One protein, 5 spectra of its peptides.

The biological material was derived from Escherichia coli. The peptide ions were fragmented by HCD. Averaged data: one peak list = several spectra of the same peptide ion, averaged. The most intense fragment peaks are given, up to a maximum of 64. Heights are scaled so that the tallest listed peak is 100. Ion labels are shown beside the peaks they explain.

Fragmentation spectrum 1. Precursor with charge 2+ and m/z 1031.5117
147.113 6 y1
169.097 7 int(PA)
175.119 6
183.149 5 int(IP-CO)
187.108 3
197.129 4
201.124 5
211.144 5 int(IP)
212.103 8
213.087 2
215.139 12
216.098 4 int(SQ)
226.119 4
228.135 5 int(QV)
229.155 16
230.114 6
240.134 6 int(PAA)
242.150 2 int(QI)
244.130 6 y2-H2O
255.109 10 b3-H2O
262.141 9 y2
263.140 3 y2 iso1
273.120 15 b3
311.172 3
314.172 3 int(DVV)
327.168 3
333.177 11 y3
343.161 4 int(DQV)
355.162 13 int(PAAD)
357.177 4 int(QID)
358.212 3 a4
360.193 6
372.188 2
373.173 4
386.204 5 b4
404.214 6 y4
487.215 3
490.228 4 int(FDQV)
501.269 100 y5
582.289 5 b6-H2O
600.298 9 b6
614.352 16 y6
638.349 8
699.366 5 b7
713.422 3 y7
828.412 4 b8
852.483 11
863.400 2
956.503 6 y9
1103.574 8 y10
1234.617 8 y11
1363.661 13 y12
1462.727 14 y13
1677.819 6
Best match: GSQIDVVEMFDQVIPAADK
Certainty: high, 99%

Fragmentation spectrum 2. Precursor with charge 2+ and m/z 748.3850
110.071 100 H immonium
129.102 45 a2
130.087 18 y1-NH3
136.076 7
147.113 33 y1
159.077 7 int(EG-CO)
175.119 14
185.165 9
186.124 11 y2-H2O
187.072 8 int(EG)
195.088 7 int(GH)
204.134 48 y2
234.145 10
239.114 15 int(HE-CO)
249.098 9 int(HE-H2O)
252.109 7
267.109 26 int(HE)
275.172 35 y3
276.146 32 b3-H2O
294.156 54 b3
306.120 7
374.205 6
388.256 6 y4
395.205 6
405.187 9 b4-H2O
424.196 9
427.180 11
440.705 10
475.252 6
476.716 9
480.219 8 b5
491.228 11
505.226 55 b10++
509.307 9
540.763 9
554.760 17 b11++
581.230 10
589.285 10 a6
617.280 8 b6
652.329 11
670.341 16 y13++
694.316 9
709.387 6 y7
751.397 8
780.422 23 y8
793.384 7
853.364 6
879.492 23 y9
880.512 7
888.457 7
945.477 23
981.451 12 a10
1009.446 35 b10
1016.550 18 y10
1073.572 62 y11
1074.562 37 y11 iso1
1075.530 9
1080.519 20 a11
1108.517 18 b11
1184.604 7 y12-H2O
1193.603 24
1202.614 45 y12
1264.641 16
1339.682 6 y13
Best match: GVHEGHVAAEVIAGK with a sodium ion in place of a proton (+21.982 Da) (unlocalised)
Certainty: high, 99%

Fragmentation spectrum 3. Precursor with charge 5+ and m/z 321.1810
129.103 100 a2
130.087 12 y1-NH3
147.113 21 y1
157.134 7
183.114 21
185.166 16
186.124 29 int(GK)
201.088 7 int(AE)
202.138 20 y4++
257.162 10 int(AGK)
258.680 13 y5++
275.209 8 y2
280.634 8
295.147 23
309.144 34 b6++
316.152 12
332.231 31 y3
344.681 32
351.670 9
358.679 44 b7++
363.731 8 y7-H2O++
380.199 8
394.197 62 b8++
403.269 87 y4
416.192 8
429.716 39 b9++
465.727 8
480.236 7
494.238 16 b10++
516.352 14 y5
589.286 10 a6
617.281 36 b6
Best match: GVHEGHVAAEVIAGKK
Certainty: high, 99%

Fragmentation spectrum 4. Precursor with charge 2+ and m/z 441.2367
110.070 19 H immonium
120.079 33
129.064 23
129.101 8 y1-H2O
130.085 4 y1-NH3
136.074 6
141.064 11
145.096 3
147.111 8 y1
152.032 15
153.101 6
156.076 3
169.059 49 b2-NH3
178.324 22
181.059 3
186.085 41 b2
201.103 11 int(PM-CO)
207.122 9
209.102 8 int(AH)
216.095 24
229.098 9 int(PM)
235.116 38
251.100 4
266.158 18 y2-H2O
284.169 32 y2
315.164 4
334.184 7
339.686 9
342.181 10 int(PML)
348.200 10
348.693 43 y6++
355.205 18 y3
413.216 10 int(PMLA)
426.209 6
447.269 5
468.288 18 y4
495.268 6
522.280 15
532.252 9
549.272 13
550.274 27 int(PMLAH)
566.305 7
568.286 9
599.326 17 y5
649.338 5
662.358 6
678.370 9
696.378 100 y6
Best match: GQPMLAHK
Certainty: high, 99%

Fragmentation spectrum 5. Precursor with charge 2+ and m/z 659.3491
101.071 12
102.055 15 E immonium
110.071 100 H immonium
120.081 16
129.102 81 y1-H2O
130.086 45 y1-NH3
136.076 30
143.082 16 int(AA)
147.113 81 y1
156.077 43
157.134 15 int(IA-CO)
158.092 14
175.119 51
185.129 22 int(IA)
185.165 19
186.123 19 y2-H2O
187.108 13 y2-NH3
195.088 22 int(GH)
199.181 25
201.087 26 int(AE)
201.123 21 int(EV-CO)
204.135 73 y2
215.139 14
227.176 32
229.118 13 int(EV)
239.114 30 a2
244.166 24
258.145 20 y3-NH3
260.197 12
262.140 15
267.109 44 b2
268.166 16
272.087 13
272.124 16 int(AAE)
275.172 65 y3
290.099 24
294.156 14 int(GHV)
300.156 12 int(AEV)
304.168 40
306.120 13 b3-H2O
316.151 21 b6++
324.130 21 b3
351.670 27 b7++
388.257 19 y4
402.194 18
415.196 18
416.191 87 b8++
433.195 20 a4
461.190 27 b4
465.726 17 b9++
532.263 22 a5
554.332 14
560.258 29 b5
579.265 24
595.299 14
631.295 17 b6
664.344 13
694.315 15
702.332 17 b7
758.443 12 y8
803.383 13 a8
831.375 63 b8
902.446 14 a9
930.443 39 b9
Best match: HEGHVAAEVIAGK
Certainty: high, 99%

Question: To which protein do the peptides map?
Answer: Dihydrolipoyl dehydrogenase (lpdA, P0A9P0).

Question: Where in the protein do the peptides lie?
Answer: GSQIDVVEMFDQVIPAADK (198-216), GQPMLAHK (316-323), GVHEGHVAAEVIAGK (324-338), GVHEGHVAAEVIAGKK (324-339), HEGHVAAEVIAGK (326-338).

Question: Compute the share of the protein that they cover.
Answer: Coverage 9% (43/474 residues).